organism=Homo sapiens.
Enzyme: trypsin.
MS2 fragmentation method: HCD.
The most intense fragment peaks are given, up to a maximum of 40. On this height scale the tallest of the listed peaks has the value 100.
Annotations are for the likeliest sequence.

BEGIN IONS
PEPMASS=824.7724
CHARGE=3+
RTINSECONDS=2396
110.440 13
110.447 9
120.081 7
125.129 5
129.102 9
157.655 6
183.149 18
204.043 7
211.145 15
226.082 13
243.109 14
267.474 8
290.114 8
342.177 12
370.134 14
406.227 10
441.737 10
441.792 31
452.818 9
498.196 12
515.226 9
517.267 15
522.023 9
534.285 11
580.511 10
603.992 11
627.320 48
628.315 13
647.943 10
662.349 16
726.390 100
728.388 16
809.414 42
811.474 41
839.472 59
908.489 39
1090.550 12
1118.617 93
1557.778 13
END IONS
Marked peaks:
120.081  imm(F)
129.102  y1-H2O
183.149  internal-PI-CO
211.145  internal-PI
243.109  internal-NQ
406.227  y4
517.267  y5-NH3
534.285  y5
627.320  b5
662.349  y6
726.390  b6
809.414  y7
811.474  a7
839.472  b7
908.489  y8
1118.617  y10
Peptide call: RNENLVITGNNQPIVFQQGTTK via the M+1 peak, fairly confident, 90%
Mods: none
Intensity explained: 67%
Cleavages seen: 9 of 21
From protein: Beta-sarcoglycan (SGCB, Q16585)
Protein positions: 131-152
Taxon: Homo sapiens
Measured neutral mass: 2471.295 Da (M+1 peak)
Stretches of unproven order: R1-L5, T8-Q12, P13-I14, G19-K22